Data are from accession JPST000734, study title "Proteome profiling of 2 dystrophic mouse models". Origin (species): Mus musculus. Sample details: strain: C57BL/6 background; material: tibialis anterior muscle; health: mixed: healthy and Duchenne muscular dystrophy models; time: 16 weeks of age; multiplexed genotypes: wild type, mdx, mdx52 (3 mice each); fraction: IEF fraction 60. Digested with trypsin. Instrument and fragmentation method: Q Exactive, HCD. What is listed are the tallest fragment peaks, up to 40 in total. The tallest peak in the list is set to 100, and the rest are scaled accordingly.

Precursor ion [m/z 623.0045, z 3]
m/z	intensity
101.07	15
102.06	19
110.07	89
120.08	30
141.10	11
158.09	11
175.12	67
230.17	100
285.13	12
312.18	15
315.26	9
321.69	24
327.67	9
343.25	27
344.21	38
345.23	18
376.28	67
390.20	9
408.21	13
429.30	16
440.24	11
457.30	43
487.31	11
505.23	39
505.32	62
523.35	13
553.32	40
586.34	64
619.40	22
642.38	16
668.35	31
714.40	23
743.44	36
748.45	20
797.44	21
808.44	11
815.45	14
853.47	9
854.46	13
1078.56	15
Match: (+229.16)-LYLEQSDFHEK(+229.16)
Confidence: very high
Bonds covered: 7 of 10; Protein match: Gamma-tubulin complex component 5 (Tubgcp5, Q8BKN5); Location: 653-663; Precursor neutral mass: 1865.992 Da
Peak labels: Imm-Q at 101.07 | Imm-E at 102.06 | Imm-H at 110.07 | Imm-F at 120.08 | whole tag at 230.17 | a1 at 315.26 | y3++ at 321.69 | b1 at 343.25 | y1 at 376.28 | y2-H2O at 487.31 | y2 at 505.32 | b3 at 619.40 | y3 at 642.38 | b4 at 748.45 | b7 at 1078.56